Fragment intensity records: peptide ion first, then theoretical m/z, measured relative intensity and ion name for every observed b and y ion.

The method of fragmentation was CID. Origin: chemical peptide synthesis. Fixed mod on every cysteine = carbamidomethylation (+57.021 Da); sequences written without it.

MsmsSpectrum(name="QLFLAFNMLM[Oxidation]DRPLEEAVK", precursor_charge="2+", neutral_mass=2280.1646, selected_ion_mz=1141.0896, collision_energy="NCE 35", peak_mz=np.array([1835.918, 1779.877, 1708.840, 1561.771, 1496.739, 1447.728, 1340.638, 1316.688, 1203.604, 1078.575, 1077.060, 1068.037, 1056.568, 1020.518, 1018.503, 982.984, 965.491, 946.984, 941.541, 890.442, 854.923, 785.440, 446.261]), abundance=np.array([6, 12, 12, 12, 12, 12, 19, 19, 12, 19, 31, 12, 19, 25, 12, 12, 12, 12, 100, 6, 6, 25, 12]), assignment=["b(15)", "y(15)", "y(14)", "y(13)", "b(12)", "y(12)", "b(11)", "y(11)", "y(10)", "b(9)", "y(18)^2", "b(18)^2", "y(9)", "y(17)^2", "b(17)^2", "b(16)^2", "b(8)", "y(16)^2", "y(8)", "y(15)^2", "y(14)^2", "y(7)", "y(4)"])

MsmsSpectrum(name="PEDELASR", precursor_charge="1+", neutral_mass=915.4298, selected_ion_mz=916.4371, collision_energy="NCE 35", peak_mz=np.array([819.384, 742.325, 690.342, 655.293, 584.256, 575.315, 471.172, 446.272, 342.130, 333.188]), abundance=np.array([5, 5, 62, 10, 8, 100, 6, 20, 12, 1]), assignment=["y(7)", "b(7)", "y(6)", "b(6)", "b(5)", "y(5)", "b(4)", "y(4)", "b(3)", "y(3)"])

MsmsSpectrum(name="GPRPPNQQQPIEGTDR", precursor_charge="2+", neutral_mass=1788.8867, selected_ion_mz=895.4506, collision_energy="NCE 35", peak_mz=np.array([1615.782, 1500.755, 1479.719, 1399.708, 1382.666, 1342.686, 1285.613, 1213.644, 1171.570, 1100.560, 1043.512, 1003.507, 915.453, 875.448, 866.940, 818.414, 787.394, 750.881, 747.390, 740.363, 700.357, 691.837, 671.847, 619.331, 577.258, 550.783, 448.215, 311.183]), abundance=np.array([100, 2, 73, 2, 10, 90, 6, 13, 6, 2, 4, 47, 4, 14, 9, 49, 28, 3, 7, 65, 3, 5, 2, 8, 5, 2, 59, 18]), assignment=["b(15)", "b(14)", "y(13)", "b(13)", "y(12)", "b(12)", "y(11)", "b(11)", "y(10)", "b(10)", "y(9)", "b(9)", "y(8)", "b(8)", "y(15)^2", "y(14)^2", "y(7)", "b(14)^2", "b(7)", "y(13)^2", "b(13)^2", "y(12)^2", "b(12)^2", "b(6)", "y(5)", "b(10)^2", "y(4)", "b(3)"])

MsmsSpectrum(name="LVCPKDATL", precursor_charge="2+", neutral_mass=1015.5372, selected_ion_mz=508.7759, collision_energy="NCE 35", peak_mz=np.array([903.460, 885.450, 804.392, 784.402, 644.361, 547.309, 470.243, 452.234, 443.229, 419.214, 402.700, 392.705, 373.190, 357.186, 233.150, 213.160]), abundance=np.array([2, 23, 78, 9, 67, 2, 3, 23, 28, 6, 100, 20, 38, 16, 6, 22]), assignment=["y(8)", "b(8)", "y(7)", "b(7)", "y(6)", "y(5)", "b(4)", "y(8)^2", "b(8)^2", "y(4)", "y(7)^2", "b(7)^2", "b(3)", "b(6)^2", "y(2)", "b(2)"])

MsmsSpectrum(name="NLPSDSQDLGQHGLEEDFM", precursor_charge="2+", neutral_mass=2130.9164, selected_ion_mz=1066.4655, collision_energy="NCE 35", peak_mz=np.array([1904.797, 1720.777, 1605.685, 1591.735, 1462.692, 1390.594, 1292.587, 1275.567, 1162.483, 1009.444, 991.940, 977.403, 970.448, 952.902, 918.406, 860.860, 857.364, 796.371]), abundance=np.array([3, 1, 3, 2, 2, 3, 1, 6, 8, 2, 11, 4, 2, 100, 5, 2, 1, 2]), assignment=["y(17)", "b(16)", "y(14)", "b(15)", "b(14)", "y(12)", "b(12)", "y(11)", "y(10)", "y(18)^2", "b(18)^2", "y(8)", "b(9)", "y(17)^2", "b(17)^2", "y(15)^2", "b(8)", "b(15)^2"])

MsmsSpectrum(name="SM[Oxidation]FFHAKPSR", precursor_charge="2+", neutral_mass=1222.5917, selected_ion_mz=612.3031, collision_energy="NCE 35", peak_mz=np.array([989.532, 865.403, 842.463, 737.308, 695.395, 666.270, 558.336, 495.269, 487.299, 421.735, 382.143, 359.204, 348.201]), abundance=np.array([22, 56, 33, 44, 78, 33, 100, 56, 56, 22, 22, 100, 22]), assignment=["y(8)", "b(7)", "y(7)", "b(6)", "y(6)", "b(5)", "y(5)", "y(8)^2", "y(4)", "y(7)^2", "b(3)", "y(3)", "y(6)^2"])

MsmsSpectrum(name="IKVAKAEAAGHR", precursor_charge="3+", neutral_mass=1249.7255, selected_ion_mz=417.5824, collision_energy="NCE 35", peak_mz=np.array([711.353, 640.316, 569.328, 540.387, 538.814, 511.274, 505.281, 455.746, 441.774, 440.236, 412.292, 406.255, 370.737, 369.199, 356.180, 341.255, 256.140, 242.186, 175.119]), abundance=np.array([4, 3, 20, 1, 3, 5, 100, 11, 2, 4, 3, 3, 3, 6, 2, 2, 2, 8, 2]), assignment=["y(7)", "y(6)", "y(11)^2", "b(5)", "b(11)^2", "y(5)", "y(10)^2", "y(9)^2", "b(9)^2", "y(4)", "b(4)", "b(8)^2", "b(7)^2", "y(3)", "y(7)^2", "b(3)", "y(5)^2", "b(2)", "y(1)"])

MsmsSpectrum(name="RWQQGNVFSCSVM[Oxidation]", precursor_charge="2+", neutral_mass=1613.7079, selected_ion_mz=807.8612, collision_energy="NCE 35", peak_mz=np.array([1449.669, 1350.601, 1272.535, 1263.569, 1144.476, 1103.538, 1016.506, 959.396, 869.438, 845.353, 770.369, 746.285, 725.338, 675.804, 656.326, 632.288, 599.216, 552.273, 512.184, 508.757, 471.246, 435.222, 352.154, 343.188, 265.122]), abundance=np.array([33, 17, 7, 28, 14, 34, 100, 3, 86, 12, 17, 60, 32, 9, 8, 4, 60, 3, 14, 3, 14, 2, 9, 5, 7]), assignment=["b(12)", "b(11)", "y(11)", "b(10)", "y(10)", "b(9)", "b(8)", "y(8)", "b(7)", "y(7)", "b(6)", "y(6)", "b(12)^2", "b(11)^2", "b(5)", "b(10)^2", "y(5)", "b(9)^2", "y(4)", "b(8)^2", "b(3)", "b(7)^2", "y(3)", "b(2)", "y(2)"])

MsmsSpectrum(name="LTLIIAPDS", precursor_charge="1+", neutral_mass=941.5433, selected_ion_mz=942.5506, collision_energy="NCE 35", peak_mz=np.array([837.508, 728.419, 722.481, 625.428, 615.335, 554.391, 502.251, 441.307, 389.167, 328.223, 318.130]), abundance=np.array([6, 3, 2, 100, 3, 16, 10, 10, 11, 4, 9]), assignment=["b(8)", "y(7)", "b(7)", "b(6)", "y(6)", "b(5)", "y(5)", "b(4)", "y(4)", "b(3)", "y(3)"])

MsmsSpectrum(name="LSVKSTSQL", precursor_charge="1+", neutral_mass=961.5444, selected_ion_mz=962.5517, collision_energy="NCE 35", peak_mz=np.array([849.468, 831.457, 762.436, 703.398, 663.367, 616.366, 535.272, 515.319, 448.240, 428.287, 347.193]), abundance=np.array([18, 100, 38, 43, 53, 28, 3, 27, 2, 14, 3]), assignment=["y(8)", "b(8)", "y(7)", "b(7)", "y(6)", "b(6)", "y(5)", "b(5)", "y(4)", "b(4)", "y(3)"])

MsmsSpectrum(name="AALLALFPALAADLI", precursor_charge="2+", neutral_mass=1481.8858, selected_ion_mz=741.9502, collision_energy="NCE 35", peak_mz=np.array([1351.798, 1238.714, 1227.735, 1123.687, 1114.651, 1052.650, 1043.614, 981.613, 930.529, 868.529, 783.461, 700.439, 686.408, 615.371, 553.371, 502.287, 440.287, 431.250, 369.250, 360.213, 245.186]), abundance=np.array([4, 28, 2, 5, 10, 12, 9, 14, 100, 5, 65, 64, 32, 9, 79, 8, 21, 5, 7, 3, 4]), assignment=["b(14)", "b(13)", "y(12)", "b(12)", "y(11)", "b(11)", "y(10)", "b(10)", "y(9)", "b(9)", "y(8)", "b(7)", "y(7)", "y(6)", "b(6)", "y(5)", "b(5)", "y(4)", "b(4)", "y(3)", "y(2)"])

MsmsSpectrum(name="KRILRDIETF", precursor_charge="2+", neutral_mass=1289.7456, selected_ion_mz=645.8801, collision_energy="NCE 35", peak_mz=np.array([1006.557, 893.473, 782.500, 780.389, 667.473, 624.288, 581.833, 563.341, 512.817, 511.371, 509.261, 448.295, 447.240, 398.287, 396.177, 391.753, 334.240, 285.203, 267.134]), abundance=np.array([20, 6, 9, 3, 5, 22, 29, 19, 62, 4, 3, 7, 2, 2, 1, 100, 11, 7, 8]), assignment=["y(8)", "y(7)", "b(6)", "y(6)", "b(5)", "y(5)", "y(9)^2", "b(9)^2", "b(8)^2", "b(4)", "y(4)", "b(7)^2", "y(7)^2", "b(3)", "y(3)", "b(6)^2", "b(5)^2", "b(2)", "y(2)"])